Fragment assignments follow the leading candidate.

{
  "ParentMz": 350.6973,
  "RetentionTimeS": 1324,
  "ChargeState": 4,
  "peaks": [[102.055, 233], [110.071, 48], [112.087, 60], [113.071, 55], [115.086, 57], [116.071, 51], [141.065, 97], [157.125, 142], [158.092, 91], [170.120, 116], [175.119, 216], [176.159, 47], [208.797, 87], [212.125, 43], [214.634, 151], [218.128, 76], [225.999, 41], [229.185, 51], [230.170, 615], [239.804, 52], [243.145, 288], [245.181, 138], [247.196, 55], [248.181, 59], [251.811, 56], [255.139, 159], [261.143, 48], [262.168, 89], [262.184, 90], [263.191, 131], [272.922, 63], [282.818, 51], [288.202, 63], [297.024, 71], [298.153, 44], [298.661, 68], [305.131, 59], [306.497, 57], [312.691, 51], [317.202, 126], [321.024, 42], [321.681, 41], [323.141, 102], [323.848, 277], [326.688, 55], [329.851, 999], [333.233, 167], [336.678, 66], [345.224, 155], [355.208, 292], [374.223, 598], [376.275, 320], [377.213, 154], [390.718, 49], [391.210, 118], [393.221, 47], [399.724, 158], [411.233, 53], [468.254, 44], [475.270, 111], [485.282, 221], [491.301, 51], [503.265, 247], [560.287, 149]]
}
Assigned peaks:
102.06	E immonium
110.07	H immonium
112.09	R-NH3 immonium
218.13	b3+++
230.17	cleaved tag
261.14	b4+++
262.17	b2++
326.69	b3++
376.28	y1
391.21	b4++
491.30	y2
Peptide candidates:
1. [+229.1629]-HREEQDK[+229.1629] | very likely
Formula: C53[13C]8H100N16[15N]2O19
Monoisotopic mass: 1398.7621 Da
Matched intensity: 20%
Cleavages seen: 5 of 6
Protein's organism: Mus musculus

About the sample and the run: The sample was sourced from Mus musculus. Streptavidin pull-down of p110δ-AviTag or control from lysates; in-gel trypsin digestion; TMT10plex labelling; high-pH reversed-phase fractionation; nLC-MS/MS on Q Exactive Plus with HCD. Sample details: material: CD4+ T cell blasts; extract: streptavidin affinity purification; mixed: p110δ-AviTag vs control pull-down, unstimulated vs TCR-stimulated. The proteins underwent trypsin digestion. The spectra come from Q Exactive Plus, and fragmentation was by HCD.